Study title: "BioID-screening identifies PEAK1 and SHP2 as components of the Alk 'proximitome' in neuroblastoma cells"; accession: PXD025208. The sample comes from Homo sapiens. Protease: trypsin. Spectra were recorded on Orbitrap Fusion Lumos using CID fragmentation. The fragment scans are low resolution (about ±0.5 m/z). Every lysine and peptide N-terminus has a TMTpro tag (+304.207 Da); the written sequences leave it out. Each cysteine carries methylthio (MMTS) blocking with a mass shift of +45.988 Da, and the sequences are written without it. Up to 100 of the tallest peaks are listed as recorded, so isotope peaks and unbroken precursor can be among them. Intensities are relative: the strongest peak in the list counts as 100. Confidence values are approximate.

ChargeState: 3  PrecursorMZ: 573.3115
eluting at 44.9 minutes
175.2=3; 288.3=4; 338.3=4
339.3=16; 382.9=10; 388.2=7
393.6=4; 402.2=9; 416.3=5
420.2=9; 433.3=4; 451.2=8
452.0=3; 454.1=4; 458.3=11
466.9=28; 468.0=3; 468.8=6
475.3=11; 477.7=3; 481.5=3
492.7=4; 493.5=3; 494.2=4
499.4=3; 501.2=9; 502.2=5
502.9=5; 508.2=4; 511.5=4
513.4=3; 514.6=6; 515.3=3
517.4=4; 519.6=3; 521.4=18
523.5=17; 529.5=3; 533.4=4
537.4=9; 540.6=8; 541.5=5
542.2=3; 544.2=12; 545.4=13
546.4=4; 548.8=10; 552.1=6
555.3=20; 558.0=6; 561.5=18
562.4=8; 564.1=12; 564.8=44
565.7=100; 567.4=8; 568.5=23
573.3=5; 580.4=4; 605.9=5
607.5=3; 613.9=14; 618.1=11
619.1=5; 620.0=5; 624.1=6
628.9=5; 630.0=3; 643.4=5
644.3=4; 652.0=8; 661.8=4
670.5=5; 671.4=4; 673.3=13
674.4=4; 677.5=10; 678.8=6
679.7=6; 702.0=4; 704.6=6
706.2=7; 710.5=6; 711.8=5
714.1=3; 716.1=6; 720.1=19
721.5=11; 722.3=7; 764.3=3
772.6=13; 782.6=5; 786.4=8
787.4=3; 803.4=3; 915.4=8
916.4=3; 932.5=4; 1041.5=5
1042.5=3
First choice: QQNQELQEQLR (prob. 0.90)
Mass error: +2.7 ppm; From protein: Nuclear mitotic apparatus protein 1 (NUMA1, Q14980); Position in protein: 1626-1636; Taxon: Homo sapiens; Observed mass: 1716.913 Da
What each peak is: b5++ at 466.9, b2 at 561.5, b6++ at 523.5, b10++ at 772.6, y4 at 545.4, y5 at 673.3, y7++ at 458.3, parent-H2O+++ at 567.4, b8++ at 652.0, b2 M+1 at 562.4, y6 or b4-NH3 at 786.4, y3 at 416.3, y4 M+1 at 546.4, b1 at 433.3, y5 M+1 at 674.4, b5 at 932.5, a2 at 533.4, y2 at 288.3, y1 at 175.2, b4 at 803.4